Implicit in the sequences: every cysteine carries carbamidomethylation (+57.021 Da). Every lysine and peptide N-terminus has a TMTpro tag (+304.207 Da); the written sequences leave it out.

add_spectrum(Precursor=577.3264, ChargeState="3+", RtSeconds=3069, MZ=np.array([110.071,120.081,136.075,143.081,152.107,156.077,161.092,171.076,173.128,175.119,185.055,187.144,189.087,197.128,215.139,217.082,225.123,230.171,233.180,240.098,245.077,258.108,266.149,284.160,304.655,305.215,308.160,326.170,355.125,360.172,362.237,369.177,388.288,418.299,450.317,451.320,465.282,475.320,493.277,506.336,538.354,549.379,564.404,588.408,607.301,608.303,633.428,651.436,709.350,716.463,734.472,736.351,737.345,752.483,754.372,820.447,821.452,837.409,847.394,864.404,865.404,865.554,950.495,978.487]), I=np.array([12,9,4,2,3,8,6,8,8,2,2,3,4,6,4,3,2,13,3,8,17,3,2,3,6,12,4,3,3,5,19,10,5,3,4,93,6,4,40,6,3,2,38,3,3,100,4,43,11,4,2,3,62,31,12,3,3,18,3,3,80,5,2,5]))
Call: GMDEQLTSLK
Confidence: confident
Mods: only the fixed ones; Calculated monoisotopic mass: 1728.9577 Da; Precursor mass error: -0.2 ppm; Share of listed intensity explained: 79%; Cleavages seen: 9 of 9; Species: Homo sapiens; Precursor neutral mass: 1728.957 Da; Residues the ladder does not order: none
Peak annotations: y1 at 451.320, y2 at 564.404, y3 at 651.436, y4 at 752.483, b1 at 362.237, b2 at 493.277, b3 at 608.303, b4 at 737.345, b5 at 865.404, b6 at 978.487, y3-H2O at 633.428, y4-H2O at 734.472, b5-H2O at 847.394, a2 at 465.282, a4 at 709.350, a5 at 837.409, a6 at 950.495, int(TS-CO) at 161.092, int(TS-H2O) at 171.076, int(LT-CO) at 187.144, int(TS) at 189.087, int(LT-H2O) at 197.128, int(LT) at 215.139, int(DE-CO) at 217.082, int(EQ-H2O) at 240.098, int(DE) at 245.077, int(EQ) at 258.108, tag ion at 305.215

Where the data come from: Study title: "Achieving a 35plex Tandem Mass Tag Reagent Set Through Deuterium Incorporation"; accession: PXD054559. Sample organism: Homo sapiens. For digestion, trypsin was used. Fragmentation was done with HCD.